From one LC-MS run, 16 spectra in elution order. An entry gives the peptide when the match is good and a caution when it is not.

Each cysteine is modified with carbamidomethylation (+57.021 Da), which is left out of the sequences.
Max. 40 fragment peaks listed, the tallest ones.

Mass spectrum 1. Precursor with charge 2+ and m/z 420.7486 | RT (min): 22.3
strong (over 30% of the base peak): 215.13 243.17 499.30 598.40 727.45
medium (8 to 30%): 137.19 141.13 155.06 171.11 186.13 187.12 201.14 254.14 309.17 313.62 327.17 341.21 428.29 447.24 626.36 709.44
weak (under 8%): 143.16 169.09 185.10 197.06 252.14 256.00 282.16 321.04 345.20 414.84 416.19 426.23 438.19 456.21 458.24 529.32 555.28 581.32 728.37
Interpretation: IEVASSVK(+8)
Confidence: 0.99
Monoisotopic mass: 839.4844 Da; From protein: Sarcoplasmic/endoplasmic reticulum calcium ATPase 2 (ATP2A2, P16615); Measured neutral mass: 839.483 Da
Assigned peaks: 137.19 is y1-H2O+; 155.06 is y1+; 215.13 is a2+; 243.17 is b2+; 254.14 is y2+; 341.21 is y3+; 428.29 is y4+; 499.30 is y5+; 581.32 is y6-NH3+; 598.40 is y6+; 709.44 is y7-H2O+; 727.45 is y7+; 728.37 is y7+ iso1

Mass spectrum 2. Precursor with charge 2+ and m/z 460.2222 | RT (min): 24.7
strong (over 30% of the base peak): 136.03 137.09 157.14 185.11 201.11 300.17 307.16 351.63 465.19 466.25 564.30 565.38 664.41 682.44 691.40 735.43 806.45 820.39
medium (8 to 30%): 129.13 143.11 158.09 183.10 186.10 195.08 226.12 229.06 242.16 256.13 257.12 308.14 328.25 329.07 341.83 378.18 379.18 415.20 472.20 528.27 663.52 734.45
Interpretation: VEYLDDR(+10)
Confidence: 0.99
Monoisotopic mass: 918.4322 Da; From protein: Cellular tumor antigen p53 (TP53, P04637); Measured neutral mass: 918.430 Da
Assigned peaks: 136.03 is imm. Y; 185.11 is y1+; 201.11 is a2+; 229.06 is b2+; 300.17 is y2+; 415.20 is y3+; 528.27 is y4+; 691.40 is y5+; 735.43 is b6+; 820.39 is y6+

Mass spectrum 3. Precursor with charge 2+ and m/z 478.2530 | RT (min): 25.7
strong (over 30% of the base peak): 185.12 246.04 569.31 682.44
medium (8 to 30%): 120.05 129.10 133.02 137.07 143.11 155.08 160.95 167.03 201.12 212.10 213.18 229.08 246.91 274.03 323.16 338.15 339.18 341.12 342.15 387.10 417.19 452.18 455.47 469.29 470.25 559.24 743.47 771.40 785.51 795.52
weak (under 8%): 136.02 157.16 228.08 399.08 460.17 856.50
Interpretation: CIIVEEGK(+8)
Confidence: 0.99
Monoisotopic mass: 954.4936 Da; From protein: Destrin (DSTN, P60981); Measured neutral mass: 954.491 Da
Assigned peaks: 133.02 is a1+; 137.07 is y1-H2O+; 155.08 is y1+; 212.10 is y2+; 246.04 is a2+; 274.03 is b2+; 323.16 is y3-H2O+; 341.12 is y3+; 387.10 is b3+; 452.18 is y4-H2O+; 469.29 is p-H2O++; 470.25 is y4+; 569.31 is y5+; 682.44 is y6+; 795.52 is y7+

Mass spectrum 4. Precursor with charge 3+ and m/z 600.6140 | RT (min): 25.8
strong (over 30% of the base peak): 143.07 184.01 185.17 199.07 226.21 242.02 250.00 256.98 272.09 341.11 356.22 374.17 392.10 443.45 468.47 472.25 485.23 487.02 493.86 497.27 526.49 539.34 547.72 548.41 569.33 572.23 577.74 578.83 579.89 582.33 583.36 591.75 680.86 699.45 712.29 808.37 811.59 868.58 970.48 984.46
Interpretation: unknown
Measured neutral mass: 1798.820 Da

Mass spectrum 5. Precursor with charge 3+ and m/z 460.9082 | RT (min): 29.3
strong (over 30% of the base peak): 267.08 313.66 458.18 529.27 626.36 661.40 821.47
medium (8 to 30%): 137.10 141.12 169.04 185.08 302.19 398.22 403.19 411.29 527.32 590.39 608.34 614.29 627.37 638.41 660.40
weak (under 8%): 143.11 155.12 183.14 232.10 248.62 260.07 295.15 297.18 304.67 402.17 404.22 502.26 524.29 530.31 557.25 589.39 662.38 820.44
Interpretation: FR(+10)PLNESEVNR(+10)
Confidence: 0.90
Monoisotopic mass: 1379.7060 Da; From protein: Kinesin-1 heavy chain (KIF5B, P33176); Measured neutral mass: 1379.703 Da
Assigned peaks: 185.08 is y1+; 297.18 is b2-NH3+; 398.22 is y3+; 411.29 is b3+; 524.29 is b4+; 527.32 is y4+; 608.34 is y10-H2O++; 614.29 is y5+; 638.41 is b5+

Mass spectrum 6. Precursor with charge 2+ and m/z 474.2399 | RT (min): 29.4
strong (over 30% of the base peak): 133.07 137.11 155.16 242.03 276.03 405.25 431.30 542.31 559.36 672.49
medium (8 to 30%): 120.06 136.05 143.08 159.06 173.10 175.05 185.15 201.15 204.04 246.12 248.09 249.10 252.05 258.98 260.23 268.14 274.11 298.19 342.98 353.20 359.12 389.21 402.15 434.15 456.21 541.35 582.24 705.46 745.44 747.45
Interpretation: DCIQYIK(+8)
Confidence: 0.99
Monoisotopic mass: 946.4674 Da; From protein: Structural maintenance of chromosomes protein 1A (SMC1A, Q14683); Measured neutral mass: 946.465 Da
Assigned peaks: 136.05 is imm. Y; 137.11 is y1-H2O+; 155.16 is y1+; 248.09 is a2+; 268.14 is y2+; 276.03 is b2+; 389.21 is b3+; 431.30 is y3+; 542.31 is y4-NH3+; 559.36 is y4+; 672.49 is y5+

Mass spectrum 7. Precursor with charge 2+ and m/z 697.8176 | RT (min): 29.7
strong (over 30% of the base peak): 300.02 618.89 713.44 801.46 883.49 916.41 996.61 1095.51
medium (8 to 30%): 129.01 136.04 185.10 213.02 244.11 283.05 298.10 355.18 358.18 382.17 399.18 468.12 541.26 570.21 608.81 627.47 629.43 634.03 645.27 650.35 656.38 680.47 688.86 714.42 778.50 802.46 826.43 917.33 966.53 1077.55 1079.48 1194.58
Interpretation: LSDYDSSEEAIR(+10)
Confidence: 0.99
Monoisotopic mass: 1393.6237 Da; From protein: Superkiller complex protein 3 (SKIC3, Q6PGP7); Measured neutral mass: 1393.621 Da
Assigned peaks: 136.04 is imm. Y; 185.10 is y1+; 298.10 is b3-H2O+; 627.47 is y5+; 688.86 is p-H2O++; 714.42 is y6+; 801.46 is y7+; 916.41 is y8+; 917.33 is y8+ iso1; 1079.48 is y9+ or b10-H2O+; 1194.58 is y10+

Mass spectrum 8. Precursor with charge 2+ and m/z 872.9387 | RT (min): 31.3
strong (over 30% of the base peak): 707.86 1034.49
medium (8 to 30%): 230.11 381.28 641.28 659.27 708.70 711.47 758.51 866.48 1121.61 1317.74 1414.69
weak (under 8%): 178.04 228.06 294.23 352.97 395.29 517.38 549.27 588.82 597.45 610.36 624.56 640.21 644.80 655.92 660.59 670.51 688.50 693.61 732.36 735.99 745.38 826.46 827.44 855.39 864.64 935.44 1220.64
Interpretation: TQTPPVSPAPQPTEER(+10)
Confidence: 0.99
Monoisotopic mass: 1743.8667 Da; From protein: Src substrate cortactin (CTTN, Q14247); Measured neutral mass: 1743.863 Da
Assigned peaks: 230.11 is b2+; 641.28 is y5+; 659.27 is y12++; 707.86 is y13++; 711.47 is b7+; 758.51 is y14++; 866.48 is y7+; 1034.49 is y9+; 1121.61 is y10+; 1220.64 is y11+; 1317.74 is y12+; 1414.69 is y13+

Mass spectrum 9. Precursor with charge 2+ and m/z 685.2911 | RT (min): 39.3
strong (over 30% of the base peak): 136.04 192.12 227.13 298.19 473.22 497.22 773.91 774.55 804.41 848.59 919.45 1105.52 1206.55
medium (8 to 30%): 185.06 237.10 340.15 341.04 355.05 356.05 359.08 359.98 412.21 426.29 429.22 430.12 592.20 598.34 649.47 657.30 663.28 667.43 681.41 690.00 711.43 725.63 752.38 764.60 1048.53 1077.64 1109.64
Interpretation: YTGEDFDEDLR(+10)
Confidence: 0.99
Monoisotopic mass: 1368.5709 Da; From protein: Cytoplasmic dynein 1 heavy chain 1 (DYNC1H1, Q14204); Measured neutral mass: 1368.568 Da
Assigned peaks: 185.06 is y1+; 237.10 is a2+; 298.19 is y2+; 657.30 is y5+; 804.41 is y6+; 919.45 is y7+; 1048.53 is y8+; 1105.52 is y9+; 1206.55 is y10+

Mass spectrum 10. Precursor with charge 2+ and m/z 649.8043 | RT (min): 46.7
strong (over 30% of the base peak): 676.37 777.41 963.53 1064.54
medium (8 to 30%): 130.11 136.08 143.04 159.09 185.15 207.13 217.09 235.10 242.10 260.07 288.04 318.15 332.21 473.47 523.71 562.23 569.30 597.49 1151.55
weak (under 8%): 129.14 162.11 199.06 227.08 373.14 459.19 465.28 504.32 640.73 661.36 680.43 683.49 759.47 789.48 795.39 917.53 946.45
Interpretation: FSTWTNTEFR(+10)
Confidence: 0.99
Monoisotopic mass: 1297.5967 Da; From protein: Epoxide hydrolase 1 (EPHX1, P07099); Measured neutral mass: 1297.594 Da
Assigned peaks: 159.09 is imm. W; 185.15 is y1+; 207.13 is a2+; 217.09 is b2-H2O+; 235.10 is b2+; 318.15 is b3-H2O+; 332.21 is y2+; 473.47 is y7-H2O++; 504.32 is b4-H2O+; 562.23 is y4+; 640.73 is p-H2O++; 676.37 is y5+; 759.47 is y6-H2O+; 777.41 is y6+; 946.45 is y7-NH3+; 963.53 is y7+; 1064.54 is y8+; 1151.55 is y9+

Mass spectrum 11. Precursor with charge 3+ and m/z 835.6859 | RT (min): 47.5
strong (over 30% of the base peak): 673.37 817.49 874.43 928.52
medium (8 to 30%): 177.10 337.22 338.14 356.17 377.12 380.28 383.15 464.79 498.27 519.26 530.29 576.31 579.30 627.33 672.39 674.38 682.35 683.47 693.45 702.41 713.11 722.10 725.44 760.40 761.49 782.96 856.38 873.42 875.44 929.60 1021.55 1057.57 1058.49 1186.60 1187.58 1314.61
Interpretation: GFGDGYNGYGGGPGGGNFGGSPGYGGGR(+10)
Confidence: 0.90
Monoisotopic mass: 2504.0405 Da; From protein: Heterogeneous nuclear ribonucleoproteins A2/B1 (HNRNPA2B1, P22626); Measured neutral mass: 2504.036 Da
Assigned peaks: 177.10 is a2+; 337.22 is y7++; 356.17 is y4+; 377.12 is b4+; 519.26 is y5+; 576.31 is y6+; 579.30 is b6-H2O+; 673.37 is y7+; 674.38 is y7+ iso1; 693.45 is y16-H2O++; 702.41 is y16++; 722.10 is y17-H2O++; 760.40 is y8+; 761.49 is y8+ iso1; 817.49 is y9+; 856.38 is y10-H2O+; 873.42 is b20++; 874.43 is y10+; 875.44 is y10+ iso1; 1021.55 is y11+

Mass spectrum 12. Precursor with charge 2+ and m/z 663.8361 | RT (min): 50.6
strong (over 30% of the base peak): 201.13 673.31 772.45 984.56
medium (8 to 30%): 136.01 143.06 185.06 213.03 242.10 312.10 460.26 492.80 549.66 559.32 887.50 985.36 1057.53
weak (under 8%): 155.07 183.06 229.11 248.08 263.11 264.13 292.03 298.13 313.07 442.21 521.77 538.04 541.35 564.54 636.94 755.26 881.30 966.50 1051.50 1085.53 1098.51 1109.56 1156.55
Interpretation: DLNPDVNVFQR(+10)
Confidence: 0.99
Monoisotopic mass: 1325.6603 Da; From protein: V-type proton ATPase 116 kDa subunit a 1 (ATP6V0A1, Q93050); Measured neutral mass: 1325.658 Da
Assigned peaks: 185.06 is y1+; 201.13 is a2+; 229.11 is b2+; 442.21 is y3-H2O+; 460.26 is y3+; 492.80 is y8++; 541.35 is y4-H2O+; 549.66 is y9++; 559.32 is y4+; 673.31 is y5+; 772.45 is y6+; 887.50 is y7+; 966.50 is y8-H2O+; 984.56 is y8+; 985.36 is y8+ iso1; 1098.51 is y9+

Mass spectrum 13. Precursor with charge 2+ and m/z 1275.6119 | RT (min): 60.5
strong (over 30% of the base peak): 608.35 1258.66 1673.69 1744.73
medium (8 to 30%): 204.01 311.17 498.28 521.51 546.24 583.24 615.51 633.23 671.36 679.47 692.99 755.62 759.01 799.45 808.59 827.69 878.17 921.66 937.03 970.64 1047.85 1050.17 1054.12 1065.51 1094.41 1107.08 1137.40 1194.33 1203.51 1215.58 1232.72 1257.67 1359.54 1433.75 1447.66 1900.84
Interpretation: SLYQSAGVAPESFEYIEAHGTGTK(+8)
Confidence: 0.90
Monoisotopic mass: 2549.2165 Da; From protein: Fatty acid synthase (FASN, P49327); Measured neutral mass: 2549.209 Da
Assigned peaks: 608.35 is y6+; 633.23 is b6-NH3+; 679.47 is y7+; 808.59 is y8+; 921.66 is y9+; 1094.41 is y21++; 1447.66 is y13+; 1673.69 is y15+; 1744.73 is y16+; 1900.84 is y18+

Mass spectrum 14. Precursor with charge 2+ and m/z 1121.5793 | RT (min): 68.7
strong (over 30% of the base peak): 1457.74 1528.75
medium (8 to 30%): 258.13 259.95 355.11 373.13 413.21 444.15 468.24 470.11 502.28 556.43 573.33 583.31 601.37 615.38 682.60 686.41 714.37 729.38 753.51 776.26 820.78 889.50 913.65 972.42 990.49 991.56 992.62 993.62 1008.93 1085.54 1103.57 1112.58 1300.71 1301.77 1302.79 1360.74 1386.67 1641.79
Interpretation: EVSDGIIAPGYEEEALTILSK(+8)
Confidence: 0.90
Monoisotopic mass: 2241.1508 Da; From protein: Bifunctional purine biosynthesis protein ATIC (ATIC, P31939); Measured neutral mass: 2241.144 Da
Assigned peaks: 355.11 is y3+; 413.21 is b4-H2O+; 468.24 is y4+; 470.11 is b5-H2O+; 573.33 is a6+; 583.31 is b6-H2O+; 601.37 is b6+; 682.60 is y6+; 686.41 is a7+; 714.37 is b7+; 729.38 is y13++; 753.51 is y7+; 1112.58 is p-H2O++; 1360.74 is y12+ or b13+; 1457.74 is y13+; 1528.75 is y14+; 1641.79 is y15+

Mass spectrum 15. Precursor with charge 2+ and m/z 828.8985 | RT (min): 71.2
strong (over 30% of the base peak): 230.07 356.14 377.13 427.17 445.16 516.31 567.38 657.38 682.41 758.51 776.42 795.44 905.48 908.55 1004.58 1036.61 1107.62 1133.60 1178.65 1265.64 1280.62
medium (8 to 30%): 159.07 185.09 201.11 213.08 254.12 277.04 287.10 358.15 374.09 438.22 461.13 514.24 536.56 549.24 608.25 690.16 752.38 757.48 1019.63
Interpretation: DNFFEVFTPVFER(+10)
Confidence: 0.99
Monoisotopic mass: 1655.7859 Da; From protein: DnaJ homolog subfamily C member 2 (DNAJC2, Q99543); Measured neutral mass: 1655.782 Da
Assigned peaks: 185.09 is y1+; 213.08 is b2-NH3+; 230.07 is b2+; 377.13 is b3+; 461.13 is y3+; 567.38 is y9++; 657.38 is y5+; 752.38 is b6+; 758.51 is y6+; 905.48 is y7+; 1004.58 is y8+; 1133.60 is y9+; 1280.62 is y10+

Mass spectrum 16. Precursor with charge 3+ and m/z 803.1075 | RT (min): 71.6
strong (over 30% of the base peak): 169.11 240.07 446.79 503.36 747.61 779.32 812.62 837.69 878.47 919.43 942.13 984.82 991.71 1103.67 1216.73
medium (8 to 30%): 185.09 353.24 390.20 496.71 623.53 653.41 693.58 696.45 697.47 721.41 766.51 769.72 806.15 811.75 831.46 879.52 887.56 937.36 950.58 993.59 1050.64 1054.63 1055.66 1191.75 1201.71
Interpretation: ADPAALMASLHLLPSPTPNLEIK(+8)
Confidence: 0.85
Other possibilities: something else (0.15)
Monoisotopic mass: 2406.3072 Da; From protein: Retinal dehydrogenase 2 (ALDH1A2, O94788); Measured neutral mass: 2406.301 Da
Assigned peaks: 169.11 is b2-H2O+; 721.41 is y6+; 919.43 is y8+; 991.71 is y18++; 1103.67 is y10+; 1191.75 is b12+; 1216.73 is y11+

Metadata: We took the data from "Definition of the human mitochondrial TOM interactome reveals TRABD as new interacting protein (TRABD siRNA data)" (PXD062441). Species of origin: Homo sapiens. Sample details: strain: HEK293 Flp-In T-REx; material: whole cell lysate; medium: SILAC DMEM high glucose with 10% dialyzed FBS; time: 72 h after siRNA transfection; silac mix: TRABD siRNA versus non-targeting siRNA. The digestion used trypsin. Instrument = Orbitrap Ascend; fragmentation = HCD. Fragment m/z values are accurate only to about 0.5.